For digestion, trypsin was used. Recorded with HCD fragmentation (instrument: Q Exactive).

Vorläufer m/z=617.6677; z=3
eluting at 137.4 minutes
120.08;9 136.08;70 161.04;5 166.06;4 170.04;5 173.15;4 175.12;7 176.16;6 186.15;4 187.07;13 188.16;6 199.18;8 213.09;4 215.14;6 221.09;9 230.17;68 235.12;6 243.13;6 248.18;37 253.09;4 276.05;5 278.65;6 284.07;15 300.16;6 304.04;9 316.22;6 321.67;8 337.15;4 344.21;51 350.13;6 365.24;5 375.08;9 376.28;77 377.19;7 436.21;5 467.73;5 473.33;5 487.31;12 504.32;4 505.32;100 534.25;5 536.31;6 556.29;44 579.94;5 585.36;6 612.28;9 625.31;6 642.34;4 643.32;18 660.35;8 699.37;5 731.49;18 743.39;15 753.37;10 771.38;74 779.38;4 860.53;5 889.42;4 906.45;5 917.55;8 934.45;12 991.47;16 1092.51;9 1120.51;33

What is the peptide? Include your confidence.
[TMT6plex]-NPDSQYGELIEK[TMT6plex] (0.99)

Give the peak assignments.
Imm-Y 136.08 | internal GE 187.07 | internal PD 213.09 | internal EL-CO 215.14 | internal YG 221.09 | tag ion 230.17 | internal EL 243.13 | internal GEL 300.16 | a1 316.22 | b1 344.21 | internal YGE 350.13 | y1 376.28 | y2-H2O 487.31 | y2 505.32 | b3 556.29 | b4-H2O 625.31 | b4 643.32 | y4 731.49 | a5 743.39 | b5-H2O 753.37 | b5 771.38 | y5 860.53 | a6 906.45 | y6 917.55 | b6 934.45 | b7 991.47 | a8 1092.51 | b8 1120.51

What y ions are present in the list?
y1, y2, y4, y5 and y6.

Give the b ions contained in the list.
b1, b3, b4, b5, b6, b7 and b8.

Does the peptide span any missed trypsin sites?
None.